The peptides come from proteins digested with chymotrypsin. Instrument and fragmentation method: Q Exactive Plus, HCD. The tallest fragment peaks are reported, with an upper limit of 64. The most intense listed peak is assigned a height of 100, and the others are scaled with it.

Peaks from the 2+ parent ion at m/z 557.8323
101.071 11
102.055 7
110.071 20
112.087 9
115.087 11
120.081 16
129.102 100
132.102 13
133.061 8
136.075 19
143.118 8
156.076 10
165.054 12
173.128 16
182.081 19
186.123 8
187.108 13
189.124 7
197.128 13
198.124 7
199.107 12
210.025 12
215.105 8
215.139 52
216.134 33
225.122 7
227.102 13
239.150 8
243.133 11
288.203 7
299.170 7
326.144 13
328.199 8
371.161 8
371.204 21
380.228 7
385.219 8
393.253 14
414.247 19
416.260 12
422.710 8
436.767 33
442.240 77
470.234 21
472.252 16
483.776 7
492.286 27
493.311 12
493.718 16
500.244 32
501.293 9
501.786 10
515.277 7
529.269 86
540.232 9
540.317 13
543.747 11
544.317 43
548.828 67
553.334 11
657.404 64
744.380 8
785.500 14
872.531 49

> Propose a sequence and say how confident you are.
* ELSKLQQRL: 0.99

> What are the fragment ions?
101.071 is Q immonium, 102.055 is a1, 112.087 is R-NH3 immonium, 132.102 is y1, 215.139 is a2, 225.122 is b2-H2O, 243.133 is b2, 288.203 is y2, 393.253 is y6 2+, 416.260 is y3, 436.767 is y7 2+, 483.776 is b8-NH3 2+, 492.286 is b8 2+, 493.311 is y8 2+, 544.317 is y4, 548.828 is p-H2O 2+, 553.334 is b5-H2O, 657.404 is y5, 785.500 is y6, 872.531 is y7

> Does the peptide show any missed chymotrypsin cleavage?
2, namely after L2 and L5.

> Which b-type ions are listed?
b2 and b8.

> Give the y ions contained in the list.
y1, y2, y3, y4, y5, y6, y7 and y8.

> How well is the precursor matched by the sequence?
Using the theoretical m/z of 557.8326, one obtains an error of -0.5 ppm.